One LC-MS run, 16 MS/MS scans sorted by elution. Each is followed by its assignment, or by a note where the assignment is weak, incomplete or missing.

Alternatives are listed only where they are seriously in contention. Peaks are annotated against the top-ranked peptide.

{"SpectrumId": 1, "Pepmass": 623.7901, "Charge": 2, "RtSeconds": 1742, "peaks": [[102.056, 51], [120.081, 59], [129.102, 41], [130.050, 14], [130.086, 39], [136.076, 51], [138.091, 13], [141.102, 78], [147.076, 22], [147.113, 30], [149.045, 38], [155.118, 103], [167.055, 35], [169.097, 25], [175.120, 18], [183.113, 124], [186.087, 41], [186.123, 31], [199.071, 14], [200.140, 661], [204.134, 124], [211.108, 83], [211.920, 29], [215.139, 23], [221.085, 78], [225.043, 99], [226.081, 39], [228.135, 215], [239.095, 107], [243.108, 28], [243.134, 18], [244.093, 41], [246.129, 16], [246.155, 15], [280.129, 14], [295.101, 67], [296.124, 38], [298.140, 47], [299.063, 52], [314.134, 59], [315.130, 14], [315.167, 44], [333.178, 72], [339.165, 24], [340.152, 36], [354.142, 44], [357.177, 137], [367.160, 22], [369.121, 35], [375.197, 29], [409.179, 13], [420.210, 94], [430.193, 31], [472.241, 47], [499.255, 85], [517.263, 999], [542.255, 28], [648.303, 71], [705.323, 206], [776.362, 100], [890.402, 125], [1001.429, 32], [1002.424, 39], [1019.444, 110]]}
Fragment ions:
ion	m/z
y1 +K	147.113
y2 +E[Carbamidomethyl]	333.178
y3 +S	420.210
y4 +P	517.263
y5 +M	648.303
y6 +G	705.323
y7 +A	776.362
y8 +N	890.402
y9 +E	1019.444
b2 +NL	228.135
b3 +E	357.177
b5 +NA	542.255
y1-H2O	129.102
y1-NH3	130.086
y2-H2O	315.167
y4-H2O	499.255
y9-H2O	1001.429
y9-NH3	1002.424
b2-NH3	211.108
b3-H2O	339.165
b3-NH3	340.152
a2	200.140
internal NA	186.087
internal LE-CO	215.139
internal EN-H2O	226.081
internal NAG	243.108
internal LE	243.134
internal EN	244.093
internal ENA	315.130
imm. E	102.056
Call: NLENAGMPSE[Carbamidomethyl]K, probability 0.65; else NLENAGMPSEK[Carbamidomethyl], probability 0.10
Too few site-determining ions to place the modification firmly.

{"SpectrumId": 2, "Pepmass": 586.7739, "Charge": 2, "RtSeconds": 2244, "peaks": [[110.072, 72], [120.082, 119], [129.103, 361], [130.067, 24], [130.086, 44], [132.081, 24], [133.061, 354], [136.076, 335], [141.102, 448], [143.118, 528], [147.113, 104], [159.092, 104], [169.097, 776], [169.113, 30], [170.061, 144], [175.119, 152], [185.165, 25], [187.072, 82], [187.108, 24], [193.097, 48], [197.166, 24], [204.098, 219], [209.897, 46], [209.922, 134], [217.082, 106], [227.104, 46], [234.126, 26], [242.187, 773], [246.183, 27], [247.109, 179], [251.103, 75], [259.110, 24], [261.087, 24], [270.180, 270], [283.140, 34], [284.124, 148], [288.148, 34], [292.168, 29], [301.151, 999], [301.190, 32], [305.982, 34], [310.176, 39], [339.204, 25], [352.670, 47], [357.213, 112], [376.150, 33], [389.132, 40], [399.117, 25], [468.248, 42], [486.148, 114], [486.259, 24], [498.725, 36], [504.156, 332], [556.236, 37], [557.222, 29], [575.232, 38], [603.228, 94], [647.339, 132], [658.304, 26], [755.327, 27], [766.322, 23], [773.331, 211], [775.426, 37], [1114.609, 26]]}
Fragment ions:
ion	m/z
y1 +N	133.061
y2 +A	204.098
y3 +P	301.151
b2 +[Carbamidomethyl]-LV	270.180
b3 +S	357.213
b4 +E	486.259
b6 +GD	658.304
b7 +D	773.331
y2-NH3	187.072
y3-H2O	283.140
y3-NH3	284.124
b3-H2O	339.204
b4-H2O	468.248
b7-H2O	755.327
a1	143.118
a2	242.187
internal PA-CO	141.102
internal PA	169.097
internal VS	187.108
internal SE	217.082
internal SEGD	389.132
Call: [Carbamidomethyl]-LVSEGDDVPAN, probability 0.70

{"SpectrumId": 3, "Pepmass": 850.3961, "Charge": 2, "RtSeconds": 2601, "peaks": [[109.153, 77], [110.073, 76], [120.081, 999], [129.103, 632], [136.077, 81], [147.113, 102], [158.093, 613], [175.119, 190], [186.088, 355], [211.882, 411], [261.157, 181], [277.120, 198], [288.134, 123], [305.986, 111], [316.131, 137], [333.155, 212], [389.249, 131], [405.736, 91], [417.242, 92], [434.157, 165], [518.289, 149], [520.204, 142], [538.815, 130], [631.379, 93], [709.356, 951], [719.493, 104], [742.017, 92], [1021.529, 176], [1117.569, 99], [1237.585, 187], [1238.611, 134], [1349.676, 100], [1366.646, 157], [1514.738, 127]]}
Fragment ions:
ion	m/z
y1 +K	147.113
y2 +N	261.157
y3 +K	389.249
y4 +E	518.289
y5 +I	631.379
y8 +NFE	1021.529
y10 +SE	1237.585
y11 +E	1366.646
b2 +NA	186.088
b3 +F	333.155
y1-H2O	129.103
b3-NH3	316.131
a2	158.093
internal FE	277.120
internal ENFE	520.204
imm. F	120.081
Call: NAFESENFEIEKNK via the M+1 peak, probability 0.90

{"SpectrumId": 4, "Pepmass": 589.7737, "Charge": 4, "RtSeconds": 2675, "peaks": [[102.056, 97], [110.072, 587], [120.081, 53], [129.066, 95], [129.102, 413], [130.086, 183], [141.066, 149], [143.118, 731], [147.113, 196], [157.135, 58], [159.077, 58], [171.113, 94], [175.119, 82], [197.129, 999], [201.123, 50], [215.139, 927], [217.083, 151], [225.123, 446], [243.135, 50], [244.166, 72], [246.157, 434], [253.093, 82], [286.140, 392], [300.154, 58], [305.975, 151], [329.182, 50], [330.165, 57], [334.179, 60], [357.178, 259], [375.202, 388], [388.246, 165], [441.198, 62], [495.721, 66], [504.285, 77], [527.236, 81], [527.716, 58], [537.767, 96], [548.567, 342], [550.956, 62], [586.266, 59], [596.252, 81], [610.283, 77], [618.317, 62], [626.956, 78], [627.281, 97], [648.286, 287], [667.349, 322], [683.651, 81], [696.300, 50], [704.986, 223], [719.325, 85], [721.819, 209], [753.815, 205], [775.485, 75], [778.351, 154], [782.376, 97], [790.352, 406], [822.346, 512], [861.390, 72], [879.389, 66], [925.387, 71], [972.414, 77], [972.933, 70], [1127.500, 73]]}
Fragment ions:
ion	m/z
y1 +R	175.119
y2 +A	246.157
y3 +E	375.202
y5 +KD	618.317
y6 +C[Carbamidomethyl]	778.351
y7 +M[Oxidation]	925.387
y8++ +E	527.716
y9++ +H	596.252
y11++ +TV	696.300
y12++ +D	753.815
y13++ +H	822.346
y13+++	548.567
y14+++ +I	586.266
y16+++ +DA	648.286
y18+++ +GL	704.986
b2 +EL	243.135
b3 +G	300.154
y7-CH4SO	861.390
y8-CH4SO++	495.721
y12-CH4SO++	721.819
y13-CH4SO++	790.352
b2-H2O	225.123
a1	102.056
a2	215.139
internal LG-CO	143.118
internal LG	171.113
internal TV	201.123
internal DT	217.083
internal HD	253.093
internal GLD	286.140
internal GLDA	357.178
imm. H	110.072
Call: ELGLDAIHDTVHEM[Oxidation]C[Carbamidomethyl]KDEAR via the M+1 peak, probability 0.99

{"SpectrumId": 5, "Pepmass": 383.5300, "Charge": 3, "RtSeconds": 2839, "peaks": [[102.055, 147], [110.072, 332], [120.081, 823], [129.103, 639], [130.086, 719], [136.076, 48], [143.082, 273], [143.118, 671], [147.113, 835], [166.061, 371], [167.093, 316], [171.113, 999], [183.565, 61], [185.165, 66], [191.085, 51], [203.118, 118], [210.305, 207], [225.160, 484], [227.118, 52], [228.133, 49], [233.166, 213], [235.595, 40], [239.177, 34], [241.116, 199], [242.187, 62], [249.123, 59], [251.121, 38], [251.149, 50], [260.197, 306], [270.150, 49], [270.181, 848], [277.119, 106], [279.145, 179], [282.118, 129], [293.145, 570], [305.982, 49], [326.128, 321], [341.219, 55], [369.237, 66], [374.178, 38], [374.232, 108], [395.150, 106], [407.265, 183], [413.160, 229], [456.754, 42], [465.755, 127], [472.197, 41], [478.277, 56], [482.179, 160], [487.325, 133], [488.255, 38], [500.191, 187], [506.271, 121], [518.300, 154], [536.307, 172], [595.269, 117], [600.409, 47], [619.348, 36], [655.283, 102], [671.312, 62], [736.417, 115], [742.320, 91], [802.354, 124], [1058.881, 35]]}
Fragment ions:
ion	m/z
y1 +K	147.113
y2 +I	260.197
y3 +F	407.265
y4 +E	536.307
y6 +SL	736.417
y7++ +H[Carbamidomethyl]	465.755
b3 +SMH[Carbamidomethyl]	413.160
b4 +S	500.191
b6 +LE	742.320
y1-H2O	129.103
y1-NH3	130.086
y2-H2O	242.187
y4-H2O	518.300
y7-H2O++	456.754
b3-H2O	395.150
b4-H2O	482.179
b5-H2O	595.269
a2	191.085
a4	472.197
imm. E	102.055
imm. H	110.072
imm. F	120.081
Call: SMH[Carbamidomethyl]SLEFIK, probability 0.70

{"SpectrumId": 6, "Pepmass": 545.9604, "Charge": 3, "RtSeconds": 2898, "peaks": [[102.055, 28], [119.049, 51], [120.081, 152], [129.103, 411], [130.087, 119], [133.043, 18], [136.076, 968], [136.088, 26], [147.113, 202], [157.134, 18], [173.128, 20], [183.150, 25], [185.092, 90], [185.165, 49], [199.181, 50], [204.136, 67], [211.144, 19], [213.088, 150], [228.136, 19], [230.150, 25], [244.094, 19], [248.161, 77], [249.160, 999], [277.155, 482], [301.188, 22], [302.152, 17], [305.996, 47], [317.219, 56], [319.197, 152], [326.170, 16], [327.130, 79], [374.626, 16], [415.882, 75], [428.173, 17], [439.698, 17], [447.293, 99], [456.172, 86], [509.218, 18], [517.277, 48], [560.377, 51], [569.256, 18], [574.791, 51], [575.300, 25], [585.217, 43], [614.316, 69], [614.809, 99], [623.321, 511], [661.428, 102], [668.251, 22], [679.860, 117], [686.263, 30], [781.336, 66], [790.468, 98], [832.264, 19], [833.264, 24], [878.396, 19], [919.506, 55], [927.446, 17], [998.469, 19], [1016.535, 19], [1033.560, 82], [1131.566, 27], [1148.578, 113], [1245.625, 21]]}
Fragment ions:
ion	m/z
y1 +K	147.113
y2 +T	248.161
y3 +A	319.197
y4 +K	447.293
y5 +I	560.377
y6 +T	661.428
y7 +E	790.468
y8 +E	919.506
y9 +N	1033.560
y9++	517.277
y10 +D	1148.578
y10++	574.791
y11 +P	1245.625
y11++	623.321
y11+++	415.882
y12++ +L	679.860
b2 +YL	277.155
y1-H2O	129.103
y1-NH3	130.087
y2-H2O	230.150
y3-H2O	301.188
y9-NH3	1016.535
y11-H2O++	614.316
y11-NH3++	614.809
a2	249.160
internal LP-CO	183.150
internal PD-CO	185.092
internal LP	211.144
internal PD	213.088
internal NE	244.094
internal LPD	326.170
internal PDN	327.130
internal PDNE	456.172
internal PDNEE	585.217
internal PDNEET	686.263
imm. E	102.055
imm. Y	136.076
Call: YLLPDNEETIKATK via the M+1 peak, probability 0.99

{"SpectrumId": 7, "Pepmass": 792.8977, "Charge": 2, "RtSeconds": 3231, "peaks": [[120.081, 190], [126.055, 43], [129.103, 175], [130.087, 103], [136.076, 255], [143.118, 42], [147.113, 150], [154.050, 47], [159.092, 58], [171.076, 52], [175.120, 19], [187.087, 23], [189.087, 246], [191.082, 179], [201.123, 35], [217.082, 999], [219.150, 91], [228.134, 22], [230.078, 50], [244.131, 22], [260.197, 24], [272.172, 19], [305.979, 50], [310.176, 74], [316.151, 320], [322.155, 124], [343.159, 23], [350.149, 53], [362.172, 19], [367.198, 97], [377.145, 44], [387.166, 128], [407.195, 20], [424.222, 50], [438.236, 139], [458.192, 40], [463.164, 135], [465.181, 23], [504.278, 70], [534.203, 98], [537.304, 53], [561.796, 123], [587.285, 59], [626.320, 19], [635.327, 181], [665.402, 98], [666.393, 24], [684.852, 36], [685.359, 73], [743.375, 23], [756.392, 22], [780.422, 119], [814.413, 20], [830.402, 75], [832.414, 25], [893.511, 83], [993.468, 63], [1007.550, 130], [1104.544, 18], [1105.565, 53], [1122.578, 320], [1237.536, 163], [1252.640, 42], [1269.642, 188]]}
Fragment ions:
ion	m/z
y1 +K	147.113
y2 +Y	310.176
y3 +G	367.198
y4 +A	438.236
y5 +V	537.304
y6 +K	665.402
y7 +D	780.422
y8 +L	893.511
y9 +N	1007.550
y9++	504.278
y10 +N[Deamidated]	1122.578
y10++	561.796
y11 +F	1269.642
y11++	635.327
b2 +SE	217.082
b3 +V	316.151
y1-H2O	129.103
y1-NH3	130.087
y10-NH3	1105.565
y11-H2O++	626.320
a2	189.087
internal NL	228.134
internal N[Deamidated]N	230.078
internal DK	244.131
internal N[Deamidated]NL	343.159
internal VFN[Deamidated]	362.172
internal FN[Deamidated]N	377.145
internal N[Deamidated]NLD	458.192
imm. F	120.081
imm. Y	136.076
Call: SEVFN[Deamidated]NLDKVAGYK, probability 0.98

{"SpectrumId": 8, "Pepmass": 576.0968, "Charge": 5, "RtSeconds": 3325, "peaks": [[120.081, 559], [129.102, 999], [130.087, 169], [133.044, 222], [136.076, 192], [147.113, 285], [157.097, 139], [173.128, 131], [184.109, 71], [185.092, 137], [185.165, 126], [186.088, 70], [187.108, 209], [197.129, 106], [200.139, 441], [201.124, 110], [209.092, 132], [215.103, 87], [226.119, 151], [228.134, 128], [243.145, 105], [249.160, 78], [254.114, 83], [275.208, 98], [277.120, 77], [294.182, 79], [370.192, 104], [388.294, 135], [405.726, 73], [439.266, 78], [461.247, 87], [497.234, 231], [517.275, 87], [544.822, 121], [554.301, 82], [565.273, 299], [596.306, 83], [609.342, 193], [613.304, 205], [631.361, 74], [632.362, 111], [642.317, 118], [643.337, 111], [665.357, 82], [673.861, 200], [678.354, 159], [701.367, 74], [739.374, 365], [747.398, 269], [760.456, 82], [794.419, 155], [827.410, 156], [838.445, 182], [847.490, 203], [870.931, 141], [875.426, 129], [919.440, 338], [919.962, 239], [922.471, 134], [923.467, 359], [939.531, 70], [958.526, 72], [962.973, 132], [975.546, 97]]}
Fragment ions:
ion	m/z
y1 +K	147.113
y2 +K	275.208
y3 +L	388.294
y5 +ED	632.362
y6 +K	760.456
y7 +S	847.490
y8 +Q	975.546
y9++ +I	544.822
y10++ +E	609.342
y11++ +E	673.861
y12++ +F	747.398
y13++ +C[Carbamidomethyl]	827.410
y14++ +S	870.931
y15+++ +P	613.304
y16++ +S	962.973
y16+++	642.317
b2 +NK	243.145
b4 +PV	439.266
b7 +GQD	739.374
b7++	370.192
b8 +V	838.445
y1-H2O	129.102
y1-NH3	130.087
y8-NH3	958.526
y11-NH3++	665.357
b2-NH3	226.119
internal VG	157.097
internal IS-CO	173.128
internal SP	185.092
internal GQ	186.088
internal DV-CO	187.108
internal PV	197.129
internal IS	201.124
internal DV	215.103
internal FE	277.120
internal PVGQD	497.234
internal PVGQDV	596.306
imm. F	120.081
imm. C(cam)	133.044
Call: NKPVGQDVISPSC[Carbamidomethyl]FEEIQSKEDLKK via the M+1 peak, probability 0.99

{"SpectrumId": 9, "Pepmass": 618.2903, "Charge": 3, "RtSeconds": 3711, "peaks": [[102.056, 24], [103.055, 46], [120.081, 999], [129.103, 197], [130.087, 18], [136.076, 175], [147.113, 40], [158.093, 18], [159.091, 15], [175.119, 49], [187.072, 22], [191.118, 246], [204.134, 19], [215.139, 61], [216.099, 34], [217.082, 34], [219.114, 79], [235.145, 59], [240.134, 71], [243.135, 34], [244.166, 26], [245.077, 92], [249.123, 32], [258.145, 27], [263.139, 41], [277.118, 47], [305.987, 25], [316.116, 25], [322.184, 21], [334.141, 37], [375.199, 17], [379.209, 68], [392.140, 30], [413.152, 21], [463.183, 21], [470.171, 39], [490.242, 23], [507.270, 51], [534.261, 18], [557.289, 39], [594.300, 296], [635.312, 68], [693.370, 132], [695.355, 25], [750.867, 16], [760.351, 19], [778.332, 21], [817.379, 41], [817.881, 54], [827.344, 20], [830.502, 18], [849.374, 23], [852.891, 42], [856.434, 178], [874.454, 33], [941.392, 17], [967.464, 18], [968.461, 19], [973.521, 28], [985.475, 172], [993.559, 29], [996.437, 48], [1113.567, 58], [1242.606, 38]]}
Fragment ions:
ion	m/z
y1 +R	175.119
y2 +F	322.184
y3 +G	379.209
y4 +Q	507.270
y5 +S	594.300
y6 +V	693.370
y7 +Y	856.434
y8 +E	985.475
y9 +K	1113.567
y9++	557.289
y10 +E	1242.606
y13++ +DEF	817.379
y14++ +A	852.891
b2 +FA	219.114
b3 +D	334.141
b4 +E	463.183
b8	996.437
y1-NH3	158.093
y4-NH3	490.242
y8-H2O	967.464
y12-H2O++	750.867
b7-H2O	849.374
a2	191.118
internal AD	187.072
internal SQ	216.099
internal DE-CO	217.082
internal YV-CO	235.145
internal EK-H2O	240.134
internal DE	245.077
internal EF-CO	249.123
internal EK	258.145
internal YV	263.139
internal EF	277.118
internal ADE	316.116
imm. E	102.056
imm. F	120.081
imm. Y	136.076
y13++ 13C	817.881
y8-H2O 13C	968.461
Call: FADEFEKEYVSQGFR via the M+1 peak, probability 0.99

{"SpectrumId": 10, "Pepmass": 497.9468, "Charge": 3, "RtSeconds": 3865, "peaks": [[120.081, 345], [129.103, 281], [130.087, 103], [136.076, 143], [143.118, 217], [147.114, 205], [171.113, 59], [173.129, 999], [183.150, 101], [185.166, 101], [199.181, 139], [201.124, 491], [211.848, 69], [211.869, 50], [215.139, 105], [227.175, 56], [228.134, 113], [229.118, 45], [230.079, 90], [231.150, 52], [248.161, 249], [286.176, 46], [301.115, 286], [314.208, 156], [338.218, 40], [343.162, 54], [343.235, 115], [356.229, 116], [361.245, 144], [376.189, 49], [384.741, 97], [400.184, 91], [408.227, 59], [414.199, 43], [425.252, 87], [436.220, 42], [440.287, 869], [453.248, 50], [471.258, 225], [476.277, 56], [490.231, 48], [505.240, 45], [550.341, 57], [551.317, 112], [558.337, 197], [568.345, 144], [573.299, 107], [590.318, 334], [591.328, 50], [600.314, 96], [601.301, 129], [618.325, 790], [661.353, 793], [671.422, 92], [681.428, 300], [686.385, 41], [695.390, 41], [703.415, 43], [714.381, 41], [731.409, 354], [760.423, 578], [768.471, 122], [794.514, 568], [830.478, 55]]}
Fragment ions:
ion	m/z
y1 +K	147.114
y2 +T	248.161
y3 +L	361.245
y4 +D	476.277
y5 +N	590.318
y6 +A	661.353
y7 +V	760.423
b3 +KNL	356.229
b4 +D	471.258
b5 +F	618.325
b6 +I	731.409
b7 +V	830.478
y1-H2O	129.103
y1-NH3	130.087
y3-H2O	343.235
b3-H2O	338.218
b4-H2O	453.248
b5-H2O	600.314
b5-NH3	601.301
b6-NH3	714.381
a6	703.415
internal VA-CO	143.118
internal VA	171.113
internal LD-CO	201.124
internal LT	215.139
internal NL	228.134
internal LD	229.118
internal ND	230.079
internal AND	301.115
internal NLD	343.162
internal LDF	376.189
internal VAND	400.184
internal ANDL	414.199
internal NLDF	490.231
imm. F	120.081
Call: KNLDFIVANDLTK via the M+1 peak, probability 0.99

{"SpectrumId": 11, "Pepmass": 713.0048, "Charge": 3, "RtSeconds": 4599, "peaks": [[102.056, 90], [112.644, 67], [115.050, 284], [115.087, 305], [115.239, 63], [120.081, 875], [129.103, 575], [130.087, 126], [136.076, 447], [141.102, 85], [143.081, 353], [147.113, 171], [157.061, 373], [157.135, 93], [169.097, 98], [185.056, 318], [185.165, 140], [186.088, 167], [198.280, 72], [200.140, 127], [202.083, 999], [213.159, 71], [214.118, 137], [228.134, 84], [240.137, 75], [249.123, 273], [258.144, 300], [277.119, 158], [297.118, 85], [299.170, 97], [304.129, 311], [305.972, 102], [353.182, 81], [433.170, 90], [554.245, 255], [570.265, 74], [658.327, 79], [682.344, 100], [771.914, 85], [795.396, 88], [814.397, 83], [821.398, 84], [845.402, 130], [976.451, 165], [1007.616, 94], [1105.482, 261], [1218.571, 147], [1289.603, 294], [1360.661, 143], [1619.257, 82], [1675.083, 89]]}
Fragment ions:
ion	m/z
y1 +K	147.113
y4 +YDE	554.245
y5 +K	682.344
y6 +Y	845.402
y7 +M	976.451
y8 +E	1105.482
y9 +L	1218.571
y10 +A	1289.603
y11 +A	1360.661
b2 +SN	202.083
y1-H2O	129.103
y1-NH3	130.087
y2-H2O	258.144
y14-NH3++	821.398
b2-NH3	185.056
internal AA-CO	115.087
internal AA	143.081
internal AN	186.088
internal NL-CO	200.140
internal NL	228.134
internal FE-CO	249.123
internal FE	277.119
internal ANL	299.170
imm. E	102.056
imm. F	120.081
imm. Y	136.076
Call: SNFEANLAALEMYKYDEK via the M+1 peak, probability 0.99

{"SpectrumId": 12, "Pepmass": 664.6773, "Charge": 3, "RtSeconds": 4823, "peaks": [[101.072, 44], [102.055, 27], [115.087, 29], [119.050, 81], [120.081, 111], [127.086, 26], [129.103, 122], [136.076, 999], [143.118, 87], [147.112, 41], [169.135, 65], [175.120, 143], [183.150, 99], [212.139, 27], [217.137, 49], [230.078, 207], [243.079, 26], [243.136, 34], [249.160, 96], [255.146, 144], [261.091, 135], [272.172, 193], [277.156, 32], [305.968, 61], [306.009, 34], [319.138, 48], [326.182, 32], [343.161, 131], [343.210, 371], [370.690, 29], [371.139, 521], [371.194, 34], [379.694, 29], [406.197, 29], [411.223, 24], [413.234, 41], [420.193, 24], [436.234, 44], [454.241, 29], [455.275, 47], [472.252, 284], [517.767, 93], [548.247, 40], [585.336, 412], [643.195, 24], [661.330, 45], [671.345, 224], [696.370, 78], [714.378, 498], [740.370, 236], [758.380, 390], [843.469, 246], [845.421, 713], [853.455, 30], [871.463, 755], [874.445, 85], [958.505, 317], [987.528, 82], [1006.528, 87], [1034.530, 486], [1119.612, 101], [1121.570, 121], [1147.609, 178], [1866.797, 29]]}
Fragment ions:
ion	m/z
y1 +R	175.120
y2 +P	272.172
y3 +A	343.210
y4 +E	472.252
y5 +I	585.336
y6 +E	714.378
y7 +M	845.421
y8 +L	958.505
y9 +Y	1121.570
b3 +[Carbamidomethyl]-RQL	455.275
b5 +TD	671.345
b6 +S	758.380
b6++	379.694
b7 +I	871.463
b7++	436.234
b8 +Y	1034.530
b8++	517.767
b9 +L	1147.609
y2-NH3	255.146
y3-NH3	326.182
y4-H2O	454.241
y6-H2O	696.370
b6-H2O	740.370
b6-H2O++	370.690
b7-H2O	853.455
a7	843.469
a8	1006.528
a9	1119.612
internal ME-H2O	243.079
internal EI	243.136
internal IY-CO	249.160
internal ME	261.091
internal IY	277.156
internal IEAP	411.223
imm. Q	101.072
imm. E	102.055
imm. Y	136.076
Call: [Carbamidomethyl]-RQLTDSIYLMEIEAPR, probability 0.55

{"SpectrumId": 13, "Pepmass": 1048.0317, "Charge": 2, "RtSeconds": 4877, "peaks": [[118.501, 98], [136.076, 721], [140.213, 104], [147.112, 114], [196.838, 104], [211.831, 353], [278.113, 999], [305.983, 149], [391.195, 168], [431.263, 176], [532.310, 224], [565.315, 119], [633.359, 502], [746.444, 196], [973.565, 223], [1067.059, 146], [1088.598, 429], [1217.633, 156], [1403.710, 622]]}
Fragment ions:
ion	m/z
y1 +K	147.112
y4 +GNL	431.263
y5 +T	532.310
y6 +T	633.359
y7 +L	746.444
y9 +NI	973.565
y10 +N[Deamidated]	1088.598
y11 +E	1217.633
y13 +GE	1403.710
b2 +YN	278.113
b3 +L	391.195
imm. Y	136.076
Call: YNLTSLGEEN[Deamidated]NILTTGNLK, probability 0.95; else YNLTSLGEENN[Deamidated]ILTTGNLK, probability 0.05
Too few site-determining ions to place the modification firmly.

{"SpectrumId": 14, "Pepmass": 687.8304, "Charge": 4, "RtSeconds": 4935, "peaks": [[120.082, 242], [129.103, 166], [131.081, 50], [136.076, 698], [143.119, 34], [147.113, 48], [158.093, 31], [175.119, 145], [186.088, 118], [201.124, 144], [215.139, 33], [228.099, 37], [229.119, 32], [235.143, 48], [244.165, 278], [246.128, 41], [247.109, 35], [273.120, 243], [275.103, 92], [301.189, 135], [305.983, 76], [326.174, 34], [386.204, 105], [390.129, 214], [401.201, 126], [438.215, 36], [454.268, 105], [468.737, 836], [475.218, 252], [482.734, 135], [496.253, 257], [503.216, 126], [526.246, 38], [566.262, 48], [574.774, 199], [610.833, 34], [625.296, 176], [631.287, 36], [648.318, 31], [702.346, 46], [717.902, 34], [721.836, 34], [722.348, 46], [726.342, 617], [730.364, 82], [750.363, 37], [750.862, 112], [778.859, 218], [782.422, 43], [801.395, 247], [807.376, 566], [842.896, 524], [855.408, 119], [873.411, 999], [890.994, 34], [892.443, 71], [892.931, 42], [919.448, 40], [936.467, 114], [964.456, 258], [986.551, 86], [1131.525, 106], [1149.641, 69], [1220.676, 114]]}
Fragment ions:
ion	m/z
y1 +R	175.119
y8	936.467
y8++	468.737
y9++ +N[Deamidated]	526.246
y10++ +P	574.774
y11++ +F	648.318
y12++ +F	721.836
y13++ +G	750.363
y14++ +G	778.859
y15++ +G	807.376
y16++ +A	842.896
y17++ +V	892.443
b5	631.287
b6 +V	730.364
b7 +A	801.395
b7++	401.201
b8 +Y	964.456
b8++	482.734
y1-NH3	158.093
y8-NH3	919.448
y10-NH3	1131.525
y10-NH3++	566.262
a2	246.128
internal AGG	186.088
internal LD-CO	201.124
internal LD	229.119
imm. F	120.082
imm. Y	136.076
y13++ 13C	750.862
Call: C[Carbamidomethyl]LDKNVAYVAGGGFFPN[Deamidated]GGRENTFR via the M+1 peak, probability 0.75

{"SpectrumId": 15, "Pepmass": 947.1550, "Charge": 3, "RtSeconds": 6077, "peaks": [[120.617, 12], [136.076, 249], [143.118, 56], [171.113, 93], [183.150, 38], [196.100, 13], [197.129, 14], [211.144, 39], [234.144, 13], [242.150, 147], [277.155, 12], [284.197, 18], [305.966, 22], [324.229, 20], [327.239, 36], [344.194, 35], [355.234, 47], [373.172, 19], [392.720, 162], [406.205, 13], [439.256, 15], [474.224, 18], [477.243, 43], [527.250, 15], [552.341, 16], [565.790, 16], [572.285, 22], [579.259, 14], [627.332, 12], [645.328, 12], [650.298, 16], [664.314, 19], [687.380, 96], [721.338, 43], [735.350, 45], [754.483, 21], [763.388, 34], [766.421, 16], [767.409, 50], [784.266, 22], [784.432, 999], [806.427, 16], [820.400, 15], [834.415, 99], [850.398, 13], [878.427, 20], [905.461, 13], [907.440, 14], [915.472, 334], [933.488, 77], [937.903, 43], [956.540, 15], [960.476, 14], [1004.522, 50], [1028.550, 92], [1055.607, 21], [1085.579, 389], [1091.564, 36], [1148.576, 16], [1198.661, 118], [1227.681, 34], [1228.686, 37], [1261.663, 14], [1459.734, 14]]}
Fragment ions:
ion	m/z
y4	406.205
y5 +A	477.243
y7 +PI	687.380
y7++	344.194
y8 +P	784.432
y8++	392.720
y9 +M	915.472
y10 +I	1028.550
y11 +G	1085.579
y12 +L	1198.661
b2 +AV	171.113
b3 +A	242.150
b4 +I	355.234
b6 +GC[Carbamidomethyl]	572.285
b7 +Y	735.350
b8 +V	834.415
b9 +V	933.488
b10 +A	1004.522
b11 +S	1091.564
b12 +G	1148.576
b13 +I	1261.663
y8-H2O	766.421
y8-NH3	767.409
b15-H2O	1459.734
a2	143.118
a4	327.239
a8	806.427
internal PI-CO	183.150
internal PI	211.144
internal YL	277.155
internal VAI	284.197
internal SGID	373.172
imm. Y	136.076
Call: AVAIGC[Carbamidomethyl]YVVASGIDTYLGIMPPIAGSSR via the M+1 peak, probability 0.99

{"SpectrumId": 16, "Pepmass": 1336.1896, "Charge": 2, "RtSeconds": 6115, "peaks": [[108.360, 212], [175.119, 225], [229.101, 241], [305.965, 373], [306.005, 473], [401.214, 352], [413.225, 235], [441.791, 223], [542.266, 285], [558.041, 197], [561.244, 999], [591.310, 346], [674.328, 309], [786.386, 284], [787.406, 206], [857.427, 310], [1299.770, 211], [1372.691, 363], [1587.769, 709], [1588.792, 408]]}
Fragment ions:
ion	m/z
y1 +R	175.119
y3 +PE	401.214
y4 +C[Carbamidomethyl]	561.244
y5 +I	674.328
y6 +I	787.406
y12	1372.691
y14 +SQ	1587.769
b4	413.225
b8	857.427
internal PM	229.101
internal PMLAE	542.266
Call: LAPMLAEMLISQGNTVDVIIC[Carbamidomethyl]PER via the M+1 peak, probability 0.90

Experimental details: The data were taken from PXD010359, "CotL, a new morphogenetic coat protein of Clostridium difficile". This one is from Clostridioides difficile 630. Sample details: strain: 630; material: spores; extract: total spore proteins, urea 8 M. The protein sample was treated with trypsin for digestion. The instrument was Q Exactive HF, and the fragmentation method was HCD.